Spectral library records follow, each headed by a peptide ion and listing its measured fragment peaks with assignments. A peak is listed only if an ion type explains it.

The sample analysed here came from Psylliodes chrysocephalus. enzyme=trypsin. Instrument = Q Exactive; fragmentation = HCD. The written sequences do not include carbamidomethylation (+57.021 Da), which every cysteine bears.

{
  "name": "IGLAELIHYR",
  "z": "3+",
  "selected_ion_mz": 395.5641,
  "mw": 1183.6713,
  "ions": [[86.10, 100.0, "immonium L/I"], [143.12, 29.6, "a2"], [171.11, 23.6, "b2"], [475.24, 18.7, "y3"], [588.32, 17.7, "y4"], [451.25, 17.1, "y7(2+)"], [701.41, 13.5, "y5"], [901.49, 13.2, "y7"], [830.45, 12.4, "y6"], [338.18, 10.4, "y2"], [201.09, 9.8, "internal AE"], [175.12, 9.3, "y1"], [536.30, 8.9, "y9(2+)"], [242.15, 8.0, "internal GLA"], [351.21, 7.2, "y5(2+)"], [314.17, 7.0, "internal LAE"], [157.13, 5.4, "internal LA-CO"], [185.13, 5.2, "internal LA"], [371.19, 4.9, "internal GLAE"], [238.12, 4.8, "y3(2+)"], [136.08, 4.8, "immonium Y"], [406.72, 4.3, "y6-H2O(2+)"], [110.07, 4.3, "immonium H"], [173.09, 4.0, "internal AE-CO"], [415.73, 3.8, "y6(2+)"], [199.18, 3.2, "internal LI-CO"], [507.79, 2.6, "y8(2+)"], [484.27, 1.6, "b5"], [458.21, 1.4, "y3-NH3"], [227.18, 1.2, "internal LI"]]
}
Reliability: 99%

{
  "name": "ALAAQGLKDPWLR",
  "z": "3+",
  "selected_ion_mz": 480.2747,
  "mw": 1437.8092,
  "ions": [[157.13, 100.0, "a2"], [571.34, 77.1, "y4"], [627.85, 62.5, "y11(2+)"], [185.13, 38.4, "b2"], [175.12, 27.5, "y1"], [592.33, 25.1, "y10(2+)"], [984.56, 16.6, "y8"], [548.30, 15.7, "y9-NH3(2+)"], [686.36, 13.9, "y5"], [675.39, 10.4, "y12-H2O(2+)"], [814.46, 10.0, "y6"], [556.81, 9.4, "y9(2+)"], [492.78, 8.6, "y8(2+)"], [101.07, 8.2, "immonium Q"], [328.16, 8.0, "internal AAQG"], [143.08, 5.5, "internal AA"], [115.09, 5.2, "internal AA-CO"]]
}
Reliability: 90%

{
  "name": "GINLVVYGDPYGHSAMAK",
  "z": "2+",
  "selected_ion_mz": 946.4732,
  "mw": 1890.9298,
  "ions": [[285.16, 100.0, "b3"], [961.46, 91.7, "y9"], [1395.64, 71.4, "y13"], [398.24, 65.3, "b4"], [1296.57, 62.6, "y12"], [497.31, 41.2, "b5"], [1133.50, 40.5, "y11"], [370.24, 26.6, "a4"], [1494.69, 21.2, "y14"], [327.20, 19.7, "internal NLV"], [469.31, 17.6, "a5"], [228.13, 16.5, "internal IN"], [596.38, 13.8, "b6"], [171.11, 13.3, "b2"], [480.28, 12.9, "b5-NH3"], [701.34, 11.9, "y7"], [1076.49, 10.1, "y10"], [143.12, 9.8, "a2"], [507.26, 9.7, "y5"], [200.14, 9.5, "y2-H2O"], [568.38, 7.5, "a6"], [644.32, 6.7, "y6"], [698.32, 6.5, "y13(2+)"], [349.19, 6.3, "y3"], [218.15, 6.1, "y2"], [648.79, 5.8, "y12(2+)"], [747.86, 5.6, "y14(2+)"], [426.27, 5.6, "internal NLVV"], [943.45, 5.4, "y9-H2O"], [147.11, 5.1, "y1"], [579.35, 3.5, "b6-NH3"], [1278.55, 3.4, "y12-H2O"], [759.44, 2.9, "b7"], [420.22, 2.8, "y4"], [136.08, 2.6, "immonium Y"]]
}
Reliability: 99%